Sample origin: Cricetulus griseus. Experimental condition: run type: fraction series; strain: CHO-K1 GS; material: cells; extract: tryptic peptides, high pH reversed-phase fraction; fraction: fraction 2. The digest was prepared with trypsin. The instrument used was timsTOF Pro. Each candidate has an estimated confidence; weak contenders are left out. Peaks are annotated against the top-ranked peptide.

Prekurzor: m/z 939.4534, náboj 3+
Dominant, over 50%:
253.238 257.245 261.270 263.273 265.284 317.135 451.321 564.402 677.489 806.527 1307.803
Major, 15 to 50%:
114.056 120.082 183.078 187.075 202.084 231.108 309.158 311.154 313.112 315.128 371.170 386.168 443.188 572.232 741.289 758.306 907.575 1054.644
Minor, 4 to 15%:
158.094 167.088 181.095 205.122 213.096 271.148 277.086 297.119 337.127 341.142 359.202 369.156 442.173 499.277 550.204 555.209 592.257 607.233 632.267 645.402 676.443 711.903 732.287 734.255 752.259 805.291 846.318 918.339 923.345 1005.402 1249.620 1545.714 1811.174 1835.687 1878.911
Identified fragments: 451.321 y_1; 564.402 y_2; 677.489 y_3; 806.527 y_4; 907.575 y_5; 1054.644 y_6; 1307.803 y_9; 711.903 y_10++; 114.056 b_1; 315.128 b_3; 386.168 b_4; 443.188 b_5; 572.232 b_6; 758.306 b_7; 918.339 b_8; 645.402 y_9-H2O++; 183.078 b_2-H2O; 297.119 b_3-H2O; 555.209 b_6-NH3; 741.289 b_7-NH3; 607.233 internal-WC(+57.02)LM(+15.99); 120.082 immonium F
Rank 1: (+42.01)-ASNAGEWC(+57.02)LM(+15.99)ESDPGVFTELIK(+304.21) [confident]
Formula: C117[13C]7H191N27[15N]2O41S2 | Precursor mass error: +0.5 ppm | Intensity explained: 41% | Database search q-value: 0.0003 | Source protein: Ubiquitin carboxyl-terminal hydrolase (Uchl5, G3HUN1) | Position in protein: 2-23